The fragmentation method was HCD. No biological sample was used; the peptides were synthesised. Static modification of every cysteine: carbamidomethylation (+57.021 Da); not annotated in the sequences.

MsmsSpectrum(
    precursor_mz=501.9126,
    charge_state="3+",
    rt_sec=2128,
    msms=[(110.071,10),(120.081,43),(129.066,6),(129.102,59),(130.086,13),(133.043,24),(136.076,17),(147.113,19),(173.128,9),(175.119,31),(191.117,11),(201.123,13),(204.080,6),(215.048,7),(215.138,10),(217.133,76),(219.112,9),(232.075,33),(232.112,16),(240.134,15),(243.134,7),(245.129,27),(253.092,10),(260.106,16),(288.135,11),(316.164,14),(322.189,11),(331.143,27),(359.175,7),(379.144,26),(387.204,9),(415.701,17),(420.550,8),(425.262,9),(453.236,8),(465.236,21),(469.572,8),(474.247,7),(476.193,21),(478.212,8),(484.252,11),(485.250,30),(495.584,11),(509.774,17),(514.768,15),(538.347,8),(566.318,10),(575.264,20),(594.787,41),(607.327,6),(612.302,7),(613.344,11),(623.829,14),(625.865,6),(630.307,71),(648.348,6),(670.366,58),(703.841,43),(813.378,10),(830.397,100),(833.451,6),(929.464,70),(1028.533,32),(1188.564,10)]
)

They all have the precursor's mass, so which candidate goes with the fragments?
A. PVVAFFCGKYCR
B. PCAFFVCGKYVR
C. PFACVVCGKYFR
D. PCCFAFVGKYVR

Choice C, PFACVVCGKYFR. Per candidate, the matched b and y ions number 2 for A, 6 for B, 19 for C and 3 for D.

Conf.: firm, 99%
Labelled peaks:
* 120.081 = imm(F)
* 133.043 = imm(C(cam))
* 136.076 = imm(Y)
* 175.119 = y1
* 191.117 = internal FA-28
* 204.080 = internal AC-28
* 217.133 = a2
* 219.112 = internal FA
* 232.075 = internal AC
* 232.112 = internal CV-28
* 245.129 = b2
* 260.106 = internal CV
* 316.164 = b3
* 322.189 = y2
* 331.143 = internal ACV
* 359.175 = internal CVV
* 379.144 = internal FAC
* 415.701 = y6(2+)
* 465.236 = y7(2+)
* 476.193 = b4
* 478.212 = internal FACV
* 485.250 = y3
* 514.768 = y8(2+)
* 575.264 = b5
* 594.787 = y9(2+)
* 613.344 = y4
* 630.307 = y10(2+)
* 670.366 = y5
* 703.841 = y11(2+)
* 813.378 = y6-17
* 830.397 = y6
* 929.464 = y7
* 1028.533 = y8
* 1188.564 = y9